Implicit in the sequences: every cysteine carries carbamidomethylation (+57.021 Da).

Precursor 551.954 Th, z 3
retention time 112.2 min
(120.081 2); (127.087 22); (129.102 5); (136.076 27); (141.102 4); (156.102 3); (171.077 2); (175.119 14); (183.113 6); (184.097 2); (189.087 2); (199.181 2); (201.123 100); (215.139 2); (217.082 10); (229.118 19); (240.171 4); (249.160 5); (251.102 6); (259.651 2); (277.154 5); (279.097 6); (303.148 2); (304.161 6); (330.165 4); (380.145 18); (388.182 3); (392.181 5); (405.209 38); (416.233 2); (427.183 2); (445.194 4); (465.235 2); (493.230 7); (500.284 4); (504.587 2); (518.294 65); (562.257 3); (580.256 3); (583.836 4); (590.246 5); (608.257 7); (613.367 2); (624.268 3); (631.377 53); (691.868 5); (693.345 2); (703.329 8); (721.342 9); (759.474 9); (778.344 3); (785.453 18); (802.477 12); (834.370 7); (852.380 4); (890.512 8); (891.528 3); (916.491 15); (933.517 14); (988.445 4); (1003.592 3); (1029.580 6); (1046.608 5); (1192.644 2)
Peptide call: DLTDYLMK[Carbamyl]ILTER (prob. 99%)
Formula: C72H120N18O24S | Intensity explained: 83% | Cleavages seen: 11 of 12 | Observed mass: 1652.840 Da | Residues the ladder does not order: D1-L2
Peak annotations:
- y1, 175.12
- y2, 304.16
- y3, 405.21
- y4, 518.29
- y4(2+), 259.65
- y5, 631.38
- y6, 802.48
- y7, 933.52
- y8, 1046.61
- b2, 229.12
- b3, 330.17
- b4, 445.19
- b5, 608.26
- b6, 721.34
- b7, 852.38
- y3-17, 388.18
- y4-18, 500.28
- y5-18, 613.37
- y6-17, 785.45
- y7-17, 916.49
- y8-17, 1029.58
- y9-17, 1192.64
- b4-18, 427.18
- b5-18, 590.25
- b6-18, 703.33
- b7-18, 834.37
- a2, 201.12
- a6, 693.35
- int TD-28, 189.09
- int LT, 215.14
- int TD, 217.08
- int YL-28, 249.16
- int DY-28, 251.10
- int YL, 277.15
- int DY, 279.10
- int MK[Carbamyl], 303.15
- int TDY, 380.15
- int DYL, 392.18
- int LMK[Carbamyl], 416.23
- int LTDY, 493.23
- Imm-Y, 136.08

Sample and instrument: Sample organism: Homo sapiens. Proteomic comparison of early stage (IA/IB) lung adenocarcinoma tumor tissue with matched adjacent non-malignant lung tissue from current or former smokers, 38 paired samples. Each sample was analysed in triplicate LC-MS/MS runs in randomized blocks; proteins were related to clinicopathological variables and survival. Sample details: material: lung tissue; clinical group: lung adenocarcinoma tumor; method: nanoLC-MS/MS, Q Exactive Plus, data-dependent, label-free. The proteins had been digested by trypsin. Fragmentation type: HCD.